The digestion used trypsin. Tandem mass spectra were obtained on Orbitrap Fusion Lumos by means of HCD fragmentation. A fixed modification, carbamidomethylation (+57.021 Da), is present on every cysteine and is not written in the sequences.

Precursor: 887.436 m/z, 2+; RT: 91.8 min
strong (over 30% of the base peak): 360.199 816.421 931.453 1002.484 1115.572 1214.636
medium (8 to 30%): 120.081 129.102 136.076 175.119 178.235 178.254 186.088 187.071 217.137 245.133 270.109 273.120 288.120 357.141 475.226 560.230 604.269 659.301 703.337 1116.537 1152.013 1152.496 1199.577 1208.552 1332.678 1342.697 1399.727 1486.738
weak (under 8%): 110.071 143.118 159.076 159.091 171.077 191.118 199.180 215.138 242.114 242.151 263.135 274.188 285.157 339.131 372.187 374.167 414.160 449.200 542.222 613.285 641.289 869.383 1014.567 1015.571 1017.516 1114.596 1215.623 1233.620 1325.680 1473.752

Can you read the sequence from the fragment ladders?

Precursor (2+) at m/z 887.436: neutral mass 1772.857 Da.

Starting from water plus a proton (19.018), the y series reads from the C-terminus:
y1 175.119: +156.101 = R
y3 360.199: +185.080 = possibly A + N, or G + Q (order not shown)
y4 475.226: +115.027 = D
y5 604.269: +129.043 = E
y6 703.337: +99.068 = V
y7 816.421: +113.084 = L/I
y8 931.453: +115.032 = D
y9 1002.484: +71.031 = A
y10 1115.572: +113.088 = L/I
y11 1214.636: +99.064 = V
y12 1342.697: +128.061 = Q
y13 1399.727: +57.030 = G
Last y ion to whole peptide (MH+): 374.14 = a stretch that the mass alone does not identify

Here is the b series, read from the N-terminus and starting from a proton (1.007):
b? 187.071: +186.064 = possibly W, or A + D, or E + G (order not shown)
b? 288.120: +101.049 = T
b? 560.230: +272.110 = a stretch that the mass alone does not identify
b? 659.301: +99.071 = V

From b 288.120, y 1399.727 and the neutral mass: 87.02 = S

These singly charged ions give only part of the sequence: (186.064 Da)TSGQVLADLVED(185.080 Da)R. L stands for leucine or isoleucine, which have the same mass.

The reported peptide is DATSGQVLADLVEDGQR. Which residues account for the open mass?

DA weighs 186.064, for the gap of 186.064.
GQ weighs 185.080, for the gap of 185.080.
Whole peptide: calculated 1772.854 Da, measured 1772.857.

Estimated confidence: 0.99
Annotated peaks: 159.076 a2, 175.119 y1, 186.088 internal GQ, 187.071 b2, 270.109 b3-18, 273.120 internal SGQ, 285.157 internal GQV, 288.120 b3, 357.141 b4-18, 360.199 y3, 372.187 internal SGQV, 374.167 internal TSGQ, 414.160 b5-18, 475.226 y4, 542.222 b6-18, 560.230 b6, 604.269 y5, 641.289 b7-18, 659.301 b7, 703.337 y6, 816.421 y7, 931.453 y8, 1002.484 y9, 1115.572 y10, 1214.636 y11, 1325.680 y12-17, 1342.697 y12, 1399.727 y13, 1486.738 y14